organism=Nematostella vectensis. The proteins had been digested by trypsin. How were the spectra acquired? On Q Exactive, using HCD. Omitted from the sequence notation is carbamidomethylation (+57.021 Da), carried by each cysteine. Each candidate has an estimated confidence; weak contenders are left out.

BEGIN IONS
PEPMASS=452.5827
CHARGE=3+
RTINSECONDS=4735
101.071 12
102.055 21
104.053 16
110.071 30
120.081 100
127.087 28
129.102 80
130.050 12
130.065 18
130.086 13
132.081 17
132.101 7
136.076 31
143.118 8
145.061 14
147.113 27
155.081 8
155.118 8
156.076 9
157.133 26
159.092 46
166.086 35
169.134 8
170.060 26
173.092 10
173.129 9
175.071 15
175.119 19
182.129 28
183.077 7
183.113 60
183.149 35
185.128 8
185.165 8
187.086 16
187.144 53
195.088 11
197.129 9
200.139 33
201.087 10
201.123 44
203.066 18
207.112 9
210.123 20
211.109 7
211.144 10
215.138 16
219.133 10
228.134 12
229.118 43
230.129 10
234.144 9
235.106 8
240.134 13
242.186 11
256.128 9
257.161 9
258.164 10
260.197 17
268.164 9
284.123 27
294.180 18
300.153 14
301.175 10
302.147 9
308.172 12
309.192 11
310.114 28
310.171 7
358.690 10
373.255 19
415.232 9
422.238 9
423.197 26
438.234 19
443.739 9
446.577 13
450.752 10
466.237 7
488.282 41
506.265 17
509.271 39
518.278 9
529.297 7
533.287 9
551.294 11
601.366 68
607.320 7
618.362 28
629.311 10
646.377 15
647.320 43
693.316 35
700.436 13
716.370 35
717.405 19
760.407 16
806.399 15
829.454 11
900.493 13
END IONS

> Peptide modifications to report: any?
Nope.

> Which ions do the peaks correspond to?
a1 101.07, imm(E) 102.06, imm(H) 110.07, imm(F) 120.08, y1 166.09, a2 200.14, b2-H2O 210.12, b2-NH3 211.11, b2 228.13, y2 294.18, int. VEA 300.15, y5 2+ 301.18, int. GHI 308.17, b3-H2O 309.19, int. DGH 310.11, y6 2+ 358.69, y7 2+ 415.23, int. IDGH 423.20, b4-H2O 438.23, precursor-H2O 3+ 446.58, y8 2+ 450.75, b9-H2O 2+ 466.24, y9-H2O 2+ 506.27, b5-H2O 509.27, y6 716.37, y7 829.45, y8 900.49

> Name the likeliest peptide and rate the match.
QVVEAIDGHIKF
ID confidence: almost certain

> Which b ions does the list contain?
b2.

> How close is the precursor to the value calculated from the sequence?
Computed m/z 452.5821, giving +1.3 ppm error.